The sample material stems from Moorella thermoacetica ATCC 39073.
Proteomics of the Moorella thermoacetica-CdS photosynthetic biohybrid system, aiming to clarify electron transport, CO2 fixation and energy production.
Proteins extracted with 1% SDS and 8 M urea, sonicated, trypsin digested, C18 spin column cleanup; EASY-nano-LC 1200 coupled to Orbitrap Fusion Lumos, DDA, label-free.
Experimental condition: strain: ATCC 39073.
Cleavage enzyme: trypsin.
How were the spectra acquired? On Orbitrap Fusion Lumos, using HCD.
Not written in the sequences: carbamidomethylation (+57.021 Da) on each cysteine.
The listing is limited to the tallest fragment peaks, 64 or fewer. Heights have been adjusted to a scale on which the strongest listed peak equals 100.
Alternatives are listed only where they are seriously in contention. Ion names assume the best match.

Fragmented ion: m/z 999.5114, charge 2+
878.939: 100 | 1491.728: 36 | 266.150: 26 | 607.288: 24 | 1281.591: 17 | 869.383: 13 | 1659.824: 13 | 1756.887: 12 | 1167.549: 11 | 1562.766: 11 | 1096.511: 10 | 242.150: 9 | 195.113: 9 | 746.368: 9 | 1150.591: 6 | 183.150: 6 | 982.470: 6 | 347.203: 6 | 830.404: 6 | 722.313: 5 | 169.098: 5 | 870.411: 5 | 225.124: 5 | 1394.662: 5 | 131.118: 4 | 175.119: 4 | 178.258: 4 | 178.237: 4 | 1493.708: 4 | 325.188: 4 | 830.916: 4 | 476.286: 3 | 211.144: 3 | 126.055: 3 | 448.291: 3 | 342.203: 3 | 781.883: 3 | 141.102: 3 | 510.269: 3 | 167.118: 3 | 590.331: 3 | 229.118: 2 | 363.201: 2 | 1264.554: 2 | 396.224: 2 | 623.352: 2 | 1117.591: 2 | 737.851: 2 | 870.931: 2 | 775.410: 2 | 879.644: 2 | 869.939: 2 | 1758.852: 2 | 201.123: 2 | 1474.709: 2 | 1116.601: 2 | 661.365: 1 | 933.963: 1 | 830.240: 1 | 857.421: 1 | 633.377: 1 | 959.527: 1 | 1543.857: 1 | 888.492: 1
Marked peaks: 175.12 y(1) +R, 347.20 y(3) +AT, 607.29 y(5) +ME, 722.31 y(6) +D, 869.38 y(7) +F, 982.47 y(8) +I, 1096.51 y(9) +N, 1167.55 y(10) +A, 1281.59 y(11) +N, 1491.73 y(13) +PI, 746.37 y(13)^2, 1562.77 y(14) +A, 781.88 y(14)^2, 1659.82 y(15) +P, 878.94 y(16)^2 +P, 242.15 b(2) +IQ, 1264.55 y(11)-17, 1474.71 y(13)-17, 737.85 y(13)-17^2, 869.94 y(16)-18^2, 933.96 y(17)-18^2, 225.12 b(2)-17, 141.10 internal-PA-28, 167.12 internal-PP-28, 169.10 internal-PA, 183.15 internal-PI-28, 195.11 internal-PP, 211.14 internal-PI, 266.15 internal-PPA, 325.19 internal-PIN, 363.20 internal-PPAP, 396.22 internal-APIN, 476.29 internal-PPAPI, 510.27 internal-PINAN, 590.33 internal-PPAPIN, 623.35 internal-PINANI
Best hit: IQPPAPINANIFDMEATR, probability 99%
Modified residues: none | Error: +2.1 ppm | Matched intensity: 81% | Bond coverage: 13 of 17 | Measured neutral mass: 1997.008 Da | Residues the ladder does not order: I1-Q2, P6-I7, M14-E15, A16-T17